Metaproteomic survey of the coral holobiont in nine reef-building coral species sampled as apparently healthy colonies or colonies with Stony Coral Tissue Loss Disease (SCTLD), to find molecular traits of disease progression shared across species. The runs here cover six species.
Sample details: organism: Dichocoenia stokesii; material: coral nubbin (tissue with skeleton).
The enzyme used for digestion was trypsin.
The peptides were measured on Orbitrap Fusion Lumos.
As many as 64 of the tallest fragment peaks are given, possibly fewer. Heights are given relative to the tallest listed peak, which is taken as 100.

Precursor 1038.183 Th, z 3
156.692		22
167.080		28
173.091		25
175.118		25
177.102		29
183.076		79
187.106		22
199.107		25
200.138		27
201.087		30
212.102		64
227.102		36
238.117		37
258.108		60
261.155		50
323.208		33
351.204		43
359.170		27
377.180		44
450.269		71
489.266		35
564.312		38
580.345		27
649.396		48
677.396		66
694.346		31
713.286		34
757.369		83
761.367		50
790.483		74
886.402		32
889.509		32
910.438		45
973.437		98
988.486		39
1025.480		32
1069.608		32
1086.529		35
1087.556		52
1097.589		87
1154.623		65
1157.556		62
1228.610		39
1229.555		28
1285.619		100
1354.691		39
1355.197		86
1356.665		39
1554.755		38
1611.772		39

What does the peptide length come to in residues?
31 amino acid residues.

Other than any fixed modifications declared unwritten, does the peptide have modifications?
None.

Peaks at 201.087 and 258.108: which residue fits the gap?
With a residue mass of 57.021, glycine (G) matches the gap of 57.021.

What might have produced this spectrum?
EAGFPPGVVNIISGYGPTAGAAISEHMDINK, 0.99

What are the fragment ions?
1285.619 -> y12 | 973.437 -> y8 | 1355.197 -> y27²⁺ 13C | 757.369 -> y6 | 183.076 -> b2-H2O | 450.269 -> int. PPGVV | 1157.556 -> y10 | 258.108 -> b3 | 261.155 -> y2 | 351.204 -> int. PPGV | 1228.610 -> y11 | 1611.772 -> y16 | 1356.665 -> y13 | 1354.691 -> y27²⁺ | 564.312 -> int. PPGVVN | 1554.755 -> y15 | 489.266 -> y4 | 1086.529 -> y9 | 886.402 -> y7 | 201.087 -> b2 | 580.345 -> int. PGVVNI | 173.091 -> a2